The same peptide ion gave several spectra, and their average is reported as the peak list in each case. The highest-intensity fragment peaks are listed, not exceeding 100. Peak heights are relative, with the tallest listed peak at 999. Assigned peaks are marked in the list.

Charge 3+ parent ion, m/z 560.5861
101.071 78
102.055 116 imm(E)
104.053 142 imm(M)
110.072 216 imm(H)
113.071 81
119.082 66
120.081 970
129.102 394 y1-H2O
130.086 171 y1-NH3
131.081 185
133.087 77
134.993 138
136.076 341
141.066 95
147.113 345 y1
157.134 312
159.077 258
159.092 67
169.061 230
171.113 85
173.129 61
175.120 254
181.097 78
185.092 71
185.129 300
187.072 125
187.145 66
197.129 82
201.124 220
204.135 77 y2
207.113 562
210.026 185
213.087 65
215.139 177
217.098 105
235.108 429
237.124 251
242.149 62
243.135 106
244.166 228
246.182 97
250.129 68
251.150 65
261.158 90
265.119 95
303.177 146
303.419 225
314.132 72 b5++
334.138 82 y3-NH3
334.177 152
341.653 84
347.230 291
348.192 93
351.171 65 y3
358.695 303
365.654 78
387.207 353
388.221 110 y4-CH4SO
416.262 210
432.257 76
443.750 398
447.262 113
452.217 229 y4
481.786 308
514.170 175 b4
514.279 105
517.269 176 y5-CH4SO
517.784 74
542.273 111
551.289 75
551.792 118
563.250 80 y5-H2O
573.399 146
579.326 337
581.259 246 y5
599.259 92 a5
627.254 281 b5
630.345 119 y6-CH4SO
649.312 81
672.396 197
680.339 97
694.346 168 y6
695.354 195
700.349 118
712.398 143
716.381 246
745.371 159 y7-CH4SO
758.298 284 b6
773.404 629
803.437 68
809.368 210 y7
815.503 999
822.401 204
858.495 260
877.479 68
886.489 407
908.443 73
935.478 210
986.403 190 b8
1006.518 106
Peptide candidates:
#1 TC(cam)DHLMIDLETM(ox)GK (prob. 99%)
Chemical formula: C68H114N18O25S3 | Bond coverage: 10 of 13 | Order not fixed by the main ion series: T1-H4

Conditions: The biological source of the sample is Escherichia coli. The technique used to fragment the peptides was HCD.